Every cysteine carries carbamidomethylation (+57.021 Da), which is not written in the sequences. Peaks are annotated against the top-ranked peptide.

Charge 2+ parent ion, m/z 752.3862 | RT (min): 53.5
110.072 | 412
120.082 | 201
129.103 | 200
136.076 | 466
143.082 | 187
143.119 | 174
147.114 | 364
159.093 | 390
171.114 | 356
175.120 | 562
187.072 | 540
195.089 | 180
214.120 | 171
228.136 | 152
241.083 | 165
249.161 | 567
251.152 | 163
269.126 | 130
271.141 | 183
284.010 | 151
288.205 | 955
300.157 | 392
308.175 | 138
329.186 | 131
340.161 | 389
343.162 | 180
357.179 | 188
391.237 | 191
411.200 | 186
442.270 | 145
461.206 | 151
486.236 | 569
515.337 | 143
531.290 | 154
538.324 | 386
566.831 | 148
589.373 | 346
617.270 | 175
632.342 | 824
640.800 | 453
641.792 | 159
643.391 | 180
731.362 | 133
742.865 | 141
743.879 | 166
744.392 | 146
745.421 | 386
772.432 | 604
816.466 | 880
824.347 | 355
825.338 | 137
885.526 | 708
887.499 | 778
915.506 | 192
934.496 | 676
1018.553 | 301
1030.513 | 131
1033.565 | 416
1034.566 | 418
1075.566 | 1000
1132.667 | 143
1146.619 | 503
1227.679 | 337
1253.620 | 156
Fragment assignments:
175.12,y(1) +R
288.21,y(2) +I
531.29,y(4) +QD
632.34,y(5) +T
745.42,y(6) +L
816.47,y(7) +A
887.50,y(8) +A
1018.55,y(9) +M
1075.57,y(10) +G
1146.62,y(11) +A
143.08,b(1) +[+43.0058]-V
214.12,b(2) +A
271.14,b(3) +G
486.24,b(6) +SAG
617.27,b(7) +M
340.16,b(4)-H2O
411.20,b(5)-H2O
743.88,precursor-NH3²⁺
357.18,internal QDI
Potential peptides:
1. [+43.0058]-VAGSAGMAALTQDIR - near certain, 99%
Calculated mass: 1502.7511 Da
Explained intensity: 41%
Protein match: Transferrin receptor protein 2 (TFR2, Q9UP52)
Location: 166-180
Neutral mass: 1502.758 Da
Order taken from the database: Q12-D13

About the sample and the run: The sample is from Homo sapiens. Enzyme used for proteolysis: trypsin. Tandem mass spectra were obtained by HCD.